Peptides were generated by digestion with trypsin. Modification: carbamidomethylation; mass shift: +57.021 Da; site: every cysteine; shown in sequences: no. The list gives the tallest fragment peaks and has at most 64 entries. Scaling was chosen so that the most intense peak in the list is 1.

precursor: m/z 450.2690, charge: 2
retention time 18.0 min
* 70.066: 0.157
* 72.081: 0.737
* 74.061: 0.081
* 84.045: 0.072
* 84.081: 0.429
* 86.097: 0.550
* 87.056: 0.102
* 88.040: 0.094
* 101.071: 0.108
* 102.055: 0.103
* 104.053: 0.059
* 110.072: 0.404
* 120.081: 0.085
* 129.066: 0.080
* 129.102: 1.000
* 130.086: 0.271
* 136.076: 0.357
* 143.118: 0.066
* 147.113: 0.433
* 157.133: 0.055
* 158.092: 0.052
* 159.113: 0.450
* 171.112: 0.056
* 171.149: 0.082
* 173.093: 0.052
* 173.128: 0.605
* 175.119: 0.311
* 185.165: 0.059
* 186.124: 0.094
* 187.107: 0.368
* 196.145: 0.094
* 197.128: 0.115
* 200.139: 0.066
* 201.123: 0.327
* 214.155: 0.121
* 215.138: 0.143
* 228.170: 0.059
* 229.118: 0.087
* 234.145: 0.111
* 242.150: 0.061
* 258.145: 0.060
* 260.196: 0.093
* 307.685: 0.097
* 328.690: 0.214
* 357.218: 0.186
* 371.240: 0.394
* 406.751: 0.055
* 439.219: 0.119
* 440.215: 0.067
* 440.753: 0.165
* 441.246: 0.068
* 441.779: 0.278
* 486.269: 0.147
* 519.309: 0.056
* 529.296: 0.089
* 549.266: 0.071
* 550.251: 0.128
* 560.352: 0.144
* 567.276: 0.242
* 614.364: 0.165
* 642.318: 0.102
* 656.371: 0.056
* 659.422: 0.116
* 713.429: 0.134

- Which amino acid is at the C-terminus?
  Arginine, written R.

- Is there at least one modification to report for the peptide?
  No modifications to list.

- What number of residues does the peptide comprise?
  Its length is 8 residues.

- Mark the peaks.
  70.066  Imm-P
72.081  Imm-V
84.081  Imm-K-NH3
88.040  Imm-D
158.092  y1-NH3+
159.113  a2+
175.119  y1+
187.107  b2+
307.685  y5++
357.218  y6++
371.240  y3+
406.751  y7++
486.269  y4+
529.296  b5+
614.364  y5+
713.429  y6+

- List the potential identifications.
  SVVKDPVR
ID confidence: confident

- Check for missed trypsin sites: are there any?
  1 missed: after K4.